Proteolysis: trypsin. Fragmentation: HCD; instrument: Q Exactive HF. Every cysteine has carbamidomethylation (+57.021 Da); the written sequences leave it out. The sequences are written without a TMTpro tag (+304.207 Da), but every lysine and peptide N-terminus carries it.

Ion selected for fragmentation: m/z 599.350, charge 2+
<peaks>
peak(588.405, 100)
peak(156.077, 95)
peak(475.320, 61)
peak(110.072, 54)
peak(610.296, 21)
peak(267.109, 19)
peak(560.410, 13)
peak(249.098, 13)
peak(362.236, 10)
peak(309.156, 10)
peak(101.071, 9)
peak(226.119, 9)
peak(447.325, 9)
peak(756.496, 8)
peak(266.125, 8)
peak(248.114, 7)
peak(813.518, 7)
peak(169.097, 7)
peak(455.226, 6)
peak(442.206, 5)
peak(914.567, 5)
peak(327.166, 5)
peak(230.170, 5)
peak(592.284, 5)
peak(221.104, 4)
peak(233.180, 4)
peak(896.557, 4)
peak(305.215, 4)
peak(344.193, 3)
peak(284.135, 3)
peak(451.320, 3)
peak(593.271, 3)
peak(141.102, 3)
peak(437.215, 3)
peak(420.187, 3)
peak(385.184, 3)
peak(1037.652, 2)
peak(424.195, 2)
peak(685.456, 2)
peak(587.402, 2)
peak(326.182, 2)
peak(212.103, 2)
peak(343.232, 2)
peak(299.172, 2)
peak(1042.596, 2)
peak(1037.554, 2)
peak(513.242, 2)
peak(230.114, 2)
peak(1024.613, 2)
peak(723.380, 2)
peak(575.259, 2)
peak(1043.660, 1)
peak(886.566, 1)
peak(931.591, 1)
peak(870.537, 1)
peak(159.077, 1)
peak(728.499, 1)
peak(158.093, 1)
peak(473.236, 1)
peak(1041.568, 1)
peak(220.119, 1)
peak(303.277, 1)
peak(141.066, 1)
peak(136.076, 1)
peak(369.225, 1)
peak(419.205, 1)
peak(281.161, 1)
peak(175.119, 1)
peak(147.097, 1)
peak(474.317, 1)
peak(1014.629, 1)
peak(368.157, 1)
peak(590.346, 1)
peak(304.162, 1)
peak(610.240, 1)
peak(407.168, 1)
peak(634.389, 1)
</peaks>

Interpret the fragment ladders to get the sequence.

For the precursor at m/z 599.350 in charge state 2+, the neutral mass is 1196.685 Da.

Stepping through the y ions from the C-terminus, beginning from water plus a proton (19.018):
y1 156.077: +137.059 = H
y2 284.135: +128.058 = Q
y3 385.184: +101.049 = T
y4 442.206: +57.022 = G
y5 513.242: +71.036 = A
y6 610.296: +97.054 = P
y7 723.380: +113.084 = L/I
Remaining mass between the last y ion and MH+: 474.31 = tentatively A + V, or G + L/I, after taking off the terminal +304.21, order unknown

b ions: N-terminus first, starting mass one proton (1.007):
b1 362.236: +361.229 = G with the terminal +304.21
b2 475.320: +113.084 = L/I
b3 588.405: +113.085 = L/I
b4 685.456: +97.051 = P
b5 756.496: +71.040 = A
b6 813.518: +57.022 = G
b7 914.567: +101.049 = T
From the last b ion to the whole peptide (MH+, less water): 265.12 = tentatively H + Q, order unknown

Sequence matched: GLIPAGTQH (theoretical mass 1196.684 Da). The masses do not tell L from I, so that choice is not read from the ladders.

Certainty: 99%
Ions assigned: Imm-Q (101.071), Imm-H (110.072), int(GT-H2O) (141.066), int(PA-CO) (141.102), y1 (156.077), int(GT) (159.077), int(PA) (169.097), int(TQ-H2O) (212.103), int(PAG) (226.119), int(TQ) (230.114), y2-H2O (266.125), y2-NH3 (267.109), y2 (284.135), tag ion (305.215), int(PAGT) (327.166), b1 (362.236), y3-NH3 (368.157), y3 (385.184), y4-H2O (424.195), y4 (442.206), a2 (447.325), int(PAGTQ) (455.226), b2 (475.320), y5 (513.242), a3 (560.410), b3 (588.405), prec-H2O²⁺ (590.346), y6-H2O (592.284), y6-NH3 (593.271), y6 (610.296), b4 (685.456), y7 (723.380), a5 (728.499), b5 (756.496), b6 (813.518), a7 (886.566), b7-H2O (896.557), b7 (914.567), b8-H2O (1024.613)